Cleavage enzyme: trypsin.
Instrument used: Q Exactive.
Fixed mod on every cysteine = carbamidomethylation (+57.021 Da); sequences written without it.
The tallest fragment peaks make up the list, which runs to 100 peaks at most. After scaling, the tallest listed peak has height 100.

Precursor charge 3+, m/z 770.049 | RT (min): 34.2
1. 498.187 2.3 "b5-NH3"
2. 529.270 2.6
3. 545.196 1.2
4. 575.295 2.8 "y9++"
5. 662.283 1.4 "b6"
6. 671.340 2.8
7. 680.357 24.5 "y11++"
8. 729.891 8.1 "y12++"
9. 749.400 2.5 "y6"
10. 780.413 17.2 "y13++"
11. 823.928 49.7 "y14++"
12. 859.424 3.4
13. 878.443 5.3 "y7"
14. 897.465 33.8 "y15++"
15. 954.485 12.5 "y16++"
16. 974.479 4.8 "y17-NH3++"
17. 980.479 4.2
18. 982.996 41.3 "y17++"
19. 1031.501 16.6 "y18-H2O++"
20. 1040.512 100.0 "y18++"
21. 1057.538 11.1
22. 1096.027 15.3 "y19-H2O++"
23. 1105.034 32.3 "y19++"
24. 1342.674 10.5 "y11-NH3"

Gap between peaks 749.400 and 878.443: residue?
The difference is 129.043, which corresponds to glutamate (E), residue mass 129.043.

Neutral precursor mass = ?
First m/z − 1.00728, then × 3: 2307.125 Da.

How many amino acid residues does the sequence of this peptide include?
Residues: 20.

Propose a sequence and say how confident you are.
VEDGNFSTVPLRDEFLENAR
Est. probability: 0.99

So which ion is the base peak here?
The ion observed at m/z 1040.512 is y18++. It represents the last 18 residues (DGNFSTVPLRDEFLENAR), charge 2+.

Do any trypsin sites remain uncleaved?
1, C-terminal to R12.

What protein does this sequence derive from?
Eukaryotic translation initiation factor 3 subunit E (TIF3E1, Q9C5Z3), residues 327 to 346.